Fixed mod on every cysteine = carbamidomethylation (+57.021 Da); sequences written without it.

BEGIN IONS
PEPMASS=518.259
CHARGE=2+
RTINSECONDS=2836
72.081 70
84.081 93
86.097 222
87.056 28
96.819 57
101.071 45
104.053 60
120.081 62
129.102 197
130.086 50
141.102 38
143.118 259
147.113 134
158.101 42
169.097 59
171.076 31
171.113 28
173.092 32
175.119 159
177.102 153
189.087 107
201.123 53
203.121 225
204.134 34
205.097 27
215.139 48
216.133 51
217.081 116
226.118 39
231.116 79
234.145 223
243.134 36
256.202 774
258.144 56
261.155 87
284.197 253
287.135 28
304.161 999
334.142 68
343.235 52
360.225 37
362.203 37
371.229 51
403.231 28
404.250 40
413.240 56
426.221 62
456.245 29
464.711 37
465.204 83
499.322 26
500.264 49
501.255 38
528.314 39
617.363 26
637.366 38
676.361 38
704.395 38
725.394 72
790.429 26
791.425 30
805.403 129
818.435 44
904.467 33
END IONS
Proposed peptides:
1) MVESQVTNK	99%
Mods: none | Theoretical neutral mass: 1034.5066 Da | Matched intensity: 21% | Bond coverage: 6 of 8 | Observed mass: 1034.503 Da | Residues whose order the peaks leave open: S4-V6
Explained peaks:
mz,ion
72.081,V immonium
84.081,K-NH3 immonium
87.056,N immonium
101.071,Q immonium
104.053,M immonium
129.102,y1-H2O
130.086,y1-NH3
147.113,y1
203.121,a2
231.116,b2
261.155,y2
362.203,y3
676.361,y6
805.403,y7
904.467,y8

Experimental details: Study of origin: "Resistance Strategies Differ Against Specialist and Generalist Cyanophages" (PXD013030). Recorded for this sample: organism: Synechococcus; treatment: cyanophage infection. Proteins were proteolysed with trypsin. Fragment spectra were generated by HCD and measured on Q Exactive.